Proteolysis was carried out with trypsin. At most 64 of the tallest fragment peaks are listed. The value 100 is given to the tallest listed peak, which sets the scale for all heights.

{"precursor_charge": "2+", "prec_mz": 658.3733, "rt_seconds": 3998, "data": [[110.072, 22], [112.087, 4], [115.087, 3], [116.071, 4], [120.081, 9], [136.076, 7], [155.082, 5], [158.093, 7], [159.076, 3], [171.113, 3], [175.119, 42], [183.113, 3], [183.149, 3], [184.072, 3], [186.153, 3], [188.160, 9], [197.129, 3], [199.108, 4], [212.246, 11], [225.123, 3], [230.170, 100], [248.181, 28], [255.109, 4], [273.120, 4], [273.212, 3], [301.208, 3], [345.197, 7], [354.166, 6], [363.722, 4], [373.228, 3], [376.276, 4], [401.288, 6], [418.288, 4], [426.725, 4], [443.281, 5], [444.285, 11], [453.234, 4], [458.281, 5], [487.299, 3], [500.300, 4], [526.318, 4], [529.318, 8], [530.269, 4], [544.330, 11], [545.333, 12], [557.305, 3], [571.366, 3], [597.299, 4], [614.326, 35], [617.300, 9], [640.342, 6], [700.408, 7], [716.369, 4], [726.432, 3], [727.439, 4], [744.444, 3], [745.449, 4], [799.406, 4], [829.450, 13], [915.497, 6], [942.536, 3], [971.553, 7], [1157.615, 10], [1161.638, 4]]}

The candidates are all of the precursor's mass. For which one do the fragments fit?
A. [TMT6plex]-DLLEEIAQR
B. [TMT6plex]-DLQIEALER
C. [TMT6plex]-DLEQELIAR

A: [TMT6plex]-DLLEEIAQR. Tally of matched b and y ions: 9 for A, 4 for B and 4 for C.

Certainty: high
Annotated peaks: y1 175.119 | y4 487.299 | y8 971.553 | b1 345.197 | b2 458.281 | b3 571.366 | b4 700.408 | b5 829.450 | b6 942.536 | y1-NH3 158.093 | imm. R-NH3 112.087 | whole tag 230.170